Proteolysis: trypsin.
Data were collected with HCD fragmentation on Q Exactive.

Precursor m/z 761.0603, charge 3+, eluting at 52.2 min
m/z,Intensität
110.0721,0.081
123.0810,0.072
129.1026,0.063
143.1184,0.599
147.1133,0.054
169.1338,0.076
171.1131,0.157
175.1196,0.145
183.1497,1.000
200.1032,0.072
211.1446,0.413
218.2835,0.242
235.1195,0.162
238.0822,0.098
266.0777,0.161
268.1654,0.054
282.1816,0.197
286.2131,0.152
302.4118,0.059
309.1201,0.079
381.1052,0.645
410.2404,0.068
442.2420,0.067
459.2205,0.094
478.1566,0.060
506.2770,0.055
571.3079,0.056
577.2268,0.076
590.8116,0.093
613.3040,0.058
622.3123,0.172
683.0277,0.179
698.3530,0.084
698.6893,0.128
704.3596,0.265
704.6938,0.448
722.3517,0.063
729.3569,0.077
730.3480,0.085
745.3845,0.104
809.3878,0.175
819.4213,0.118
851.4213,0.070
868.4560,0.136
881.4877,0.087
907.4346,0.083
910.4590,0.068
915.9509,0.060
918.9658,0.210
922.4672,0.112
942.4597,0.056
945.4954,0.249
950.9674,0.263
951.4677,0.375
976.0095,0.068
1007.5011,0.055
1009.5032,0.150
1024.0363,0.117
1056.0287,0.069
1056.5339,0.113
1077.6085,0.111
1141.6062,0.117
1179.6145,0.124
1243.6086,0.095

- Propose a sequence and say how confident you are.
  AVPIAQK(gg)SEPHSLSSEALM(ox)R
Conf.: 99%
Alternatives: n/a

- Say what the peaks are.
  110.0721 [imm H], 143.1184 [a2], 171.1131 [b2], 175.1196 [y1], 268.1654 [b3], 282.1816 [internal PIA], 410.2404 [internal PIAQ], 442.2420 [internal AQK(gg)], 459.2205 [internal K(gg)SE], 506.2770 [y4], 613.3040 [y11-H2O^2+], 622.3123 [y11^2+], 698.3530 [y13-CH4SO^2+], 704.3596 [y18^3+], 704.6938 [y18^3+ isotope], 722.3517 [y6], 730.3480 [y13^2+], 745.3845 [y7-CH4SO], 809.3878 [y7], 819.4213 [y14-CH4SO^2+], 851.4213 [y14^2+], 918.9658 [y16-CH4SO^2+], 922.4672 [y8], 942.4597 [y16-NH3^2+], 950.9674 [y16^2+], 951.4677 [y16^2+ isotope], 1007.5011 [y17^2+], 1009.5032 [y9], 1024.0363 [y18-CH4SO^2+], 1056.0287 [y18^2+], 1056.5339 [y18^2+ isotope], 1179.6145 [y11-CH4SO], 1243.6086 [y11]